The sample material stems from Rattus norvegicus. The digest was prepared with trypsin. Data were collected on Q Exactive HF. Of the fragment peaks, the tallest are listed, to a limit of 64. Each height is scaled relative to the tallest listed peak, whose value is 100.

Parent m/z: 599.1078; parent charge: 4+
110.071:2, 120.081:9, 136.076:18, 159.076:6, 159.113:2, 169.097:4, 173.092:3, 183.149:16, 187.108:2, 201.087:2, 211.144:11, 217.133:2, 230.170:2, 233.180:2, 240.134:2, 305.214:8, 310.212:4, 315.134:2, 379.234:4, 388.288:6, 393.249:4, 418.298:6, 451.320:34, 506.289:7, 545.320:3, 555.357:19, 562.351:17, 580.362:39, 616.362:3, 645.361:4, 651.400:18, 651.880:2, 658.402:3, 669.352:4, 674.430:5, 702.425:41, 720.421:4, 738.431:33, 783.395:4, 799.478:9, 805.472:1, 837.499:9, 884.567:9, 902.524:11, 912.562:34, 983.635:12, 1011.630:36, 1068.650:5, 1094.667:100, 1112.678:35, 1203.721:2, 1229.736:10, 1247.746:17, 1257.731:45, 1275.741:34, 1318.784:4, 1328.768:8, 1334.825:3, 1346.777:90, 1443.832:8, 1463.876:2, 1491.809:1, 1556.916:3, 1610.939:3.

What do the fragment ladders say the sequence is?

A precursor at m/z 599.1078 with charge 4+ means a neutral mass of 2392.402 Da.

Take water plus a proton (19.018) as the start and read the y series from the C-terminus:
y1 451.320: +432.302 = K(+304.21)
y2 580.362: +129.042 = E
y3 651.400: +71.038 = A
y4 738.431: +87.031 = S
y5 837.499: +99.068 = V
The gap from the last y ion to the whole peptide (MH+) is 1555.91, which corresponds to an unread stretch

From the N-terminus, the b series, with one proton (1.007) as its origin:
b1 418.298: +417.291 = L/I with the terminal +304.21
b2 555.357: +137.059 = H
b3 702.425: +147.068 = F
b4 799.478: +97.053 = P
b5 912.562: +113.084 = L/I
b6 1011.630: +99.068 = V
b7 1112.678: +101.048 = T
b8 1275.741: +163.063 = Y
b9 1346.777: +71.036 = A
b10 1443.832: +97.055 = P
b11 1556.916: +113.084 = L/I

Record: peptide [+304.2071]-IHFPLVTYAPIVSAEK[+304.2071], matched; mass 2392.402 Da, calculated. These steps cannot tell L from I.

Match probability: 99%
Ion assignments: 1094.67 = b7-H2O, 1346.78 = b9, 1257.73 = b8-H2O, 702.43 = b3, 580.36 = y2, 1011.63 = b6, 1112.68 = b7, 451.32 = y1, 912.56 = b5, 1275.74 = b8, 738.43 = y4, 555.36 = b2, 136.08 = Y immonium, 651.40 = y3, 1247.75 = a8, 562.35 = y2-H2O, 183.15 = internal PL-CO, 983.64 = a6, 211.14 = internal PL, 884.57 = a5, 837.50 = y5, 120.08 = F immonium, 799.48 = b4, 1443.83 = b10, 1328.77 = b9-H2O, 305.21 = whole tag, 418.30 = b1, 159.08 = internal SA, 674.43 = a3, 1318.78 = a9, 720.42 = y4-H2O, 169.10 = internal AP, 310.21 = internal PLV, 645.36 = internal PLVTYA, 173.09 = internal AE-CO, 1556.92 = b11, 201.09 = internal AE, 187.11 = internal VS, 110.07 = H immonium, 159.11 = internal VS-CO